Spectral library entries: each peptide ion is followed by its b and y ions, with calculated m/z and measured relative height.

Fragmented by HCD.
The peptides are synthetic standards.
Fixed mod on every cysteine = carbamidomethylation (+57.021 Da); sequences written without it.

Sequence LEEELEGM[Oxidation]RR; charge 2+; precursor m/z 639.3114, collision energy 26
- [175.119,30.8%] [y1]
- [243.134,27.1%] [b2]
- [372.177,10.4%] [b3]
- [389.205,36.6%] [y6 2+]
- [453.727,37.6%] [y7 2+]
- [501.219,18.1%] [b4]
- [518.248,100.0%] [y8 2+]
- [535.277,29.3%] [y4]
- [614.303,7.3%] [b5]
- [743.346,15.2%] [b6]
- [1103.504,11.9%] [b9]

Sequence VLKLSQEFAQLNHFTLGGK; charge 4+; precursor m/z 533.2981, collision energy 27
- [147.113,5.3%] [y1]
- [213.160,14.4%] [b2]
- [261.156,11.2%] [y3]
- [374.240,3.8%] [y4]
- [380.211,4.2%] [y7 2+]
- [399.740,6.3%] [b7 2+]
- [437.233,8.3%] [y8 2+]
- [444.907,8.1%] [y12 3+]
- [475.287,9.4%] [y5]
- [493.775,19.4%] [y9 2+]
- [530.607,3.9%] [y14 3+]
- [541.371,4.1%] [b5]
- [557.804,19.3%] [y10 2+]
- [586.318,10.0%] [b15 3+]
- [593.322,83.3%] [y11 2+]
- [622.356,13.3%] [y6]
- [640.011,100.0%] [y17 3+]
- [666.857,73.3%] [y12 2+]
- [669.429,10.5%] [b6]
- [677.706,89.3%] [y18 3+]
- [686.385,6.2%] [b12 2+]
- [731.378,43.5%] [y13 2+]
- [759.415,8.3%] [y7]
- [795.407,4.7%] [y14 2+]
- [798.472,17.5%] [b7]
- [838.923,13.2%] [y15 2+]
- [873.458,11.2%] [y8]
- [895.465,27.8%] [y16 2+]
- [986.542,9.6%] [y9]

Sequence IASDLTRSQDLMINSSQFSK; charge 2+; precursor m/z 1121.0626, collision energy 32
- [147.113,33.7%] [y1]
- [185.128,14.1%] [b2]
- [234.145,76.9%] [y2]
- [381.213,87.0%] [y3]
- [387.187,14.9%] [b4]
- [509.272,27.6%] [y4]
- [544.273,11.6%] [b10 2+]
- [596.304,38.5%] [y5]
- [600.815,12.0%] [b11 2+]
- [601.319,20.8%] [b6]
- [666.335,10.9%] [b12 2+]
- [683.336,41.2%] [y6]
- [722.877,6.1%] [b13 2+]
- [757.420,21.1%] [b7]
- [797.379,69.3%] [y7]
- [823.414,7.3%] [b15 2+]
- [844.452,10.6%] [b8]
- [910.463,27.3%] [y8]
- [927.973,8.4%] [y16 2+]
- [972.511,20.7%] [b9]
- [1041.503,14.1%] [y9]
- [1087.538,100.0%] [b10]
- [1154.587,26.8%] [y10]
- [1200.622,38.1%] [b11]
- [1269.614,7.2%] [y11]
- [1331.662,43.4%] [b12]
- [1444.746,38.3%] [b13]
- [1558.789,18.1%] [b14]
- [1645.821,6.1%] [b15]
- [1732.853,6.2%] [b16]
- [1860.912,6.6%] [b17]

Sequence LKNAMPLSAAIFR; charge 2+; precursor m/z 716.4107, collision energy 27
- [175.119,3.6%] [y1]
- [242.186,14.8%] [b2]
- [356.229,6.3%] [b3]
- [427.266,6.4%] [b4]
- [503.281,1.8%] [y9 2+]
- [506.309,1.6%] [y4]
- [558.307,28.2%] [b5]
- [577.346,1.8%] [y5]
- [659.869,11.4%] [y12 2+]
- [664.378,3.8%] [y6]
- [777.462,2.7%] [y7]
- [874.515,100.0%] [y8]
- [1005.555,18.6%] [y9]
- [1076.592,13.3%] [y10]
- [1190.635,40.4%] [y11]

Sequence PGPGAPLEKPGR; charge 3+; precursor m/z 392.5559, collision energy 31
- [155.081,59.2%] [b2]
- [165.100,5.6%] [y3 2+]
- [175.119,21.2%] [y1]
- [229.148,6.9%] [y4 2+]
- [232.140,3.4%] [y2]
- [309.156,7.4%] [b4]
- [329.193,98.4%] [y3]
- [380.193,60.6%] [b5]
- [398.737,88.7%] [y7 2+]
- [434.256,14.8%] [y8 2+]
- [457.288,40.0%] [y4]
- [462.767,24.0%] [y9 2+]
- [477.246,9.3%] [b6]
- [511.293,45.1%] [y10 2+]
- [539.804,50.0%] [y11 2+]
- [586.331,41.7%] [y5]
- [590.330,6.4%] [b7]
- [699.415,18.2%] [y6]
- [719.372,3.3%] [b8]
- [796.468,100.0%] [y7]
- [924.526,18.5%] [y9]